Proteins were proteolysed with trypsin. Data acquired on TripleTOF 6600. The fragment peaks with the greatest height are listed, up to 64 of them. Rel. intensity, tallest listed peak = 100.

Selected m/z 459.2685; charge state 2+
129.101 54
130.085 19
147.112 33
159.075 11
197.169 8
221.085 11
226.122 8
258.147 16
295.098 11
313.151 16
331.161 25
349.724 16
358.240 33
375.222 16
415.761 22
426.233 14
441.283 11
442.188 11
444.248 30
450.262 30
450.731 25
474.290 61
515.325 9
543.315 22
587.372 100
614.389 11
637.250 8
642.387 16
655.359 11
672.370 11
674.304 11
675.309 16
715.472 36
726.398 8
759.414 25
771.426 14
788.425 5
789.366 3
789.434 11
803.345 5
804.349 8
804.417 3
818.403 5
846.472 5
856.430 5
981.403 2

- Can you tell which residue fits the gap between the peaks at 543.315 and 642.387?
  The gap is 99.072, which matches valine (V), residue mass 99.068.

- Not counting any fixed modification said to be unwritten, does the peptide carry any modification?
  Negative.

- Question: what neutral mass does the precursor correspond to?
  Mass (neutral) 916.522 Da, computed as (m/z − 1.00728) × 2.

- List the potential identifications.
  {"SDKIVVEK": "near certain"}

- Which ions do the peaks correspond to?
  - y1+, 147.112
- y3+, 375.222
- y4+, 474.290
- y5+, 587.372
- y6+, 715.472
- y6++, 358.240
- y7++, 415.761
- b3+, 331.161
- b4+, 444.248
- b5+, 543.315
- b6+, 642.387
- b7+, 771.426
- y1-H2O+, 129.101
- y1-NH3+, 130.085
- y2-H2O+, 258.147
- y6-NH3++, 349.724
- b3-H2O+, 313.151
- b4-H2O+, 426.233
- a6+, 614.389
- prec-H2O++, 450.262

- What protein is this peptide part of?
  UDP-glucose 6-dehydrogenase (CEY00_Acc31472, A0A2R6PBQ6), residues 119 to 126; number of other genes with the same peptide: 3.

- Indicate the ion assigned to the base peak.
  The peak at m/z 587.372 is the ion y5+, which here means the last 5 residues (IVVEK), charge 1+.

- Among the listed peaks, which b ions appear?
  b3, b4, b5, b6 and b7.

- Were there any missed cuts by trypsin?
  Number missed: 1, directly after K3.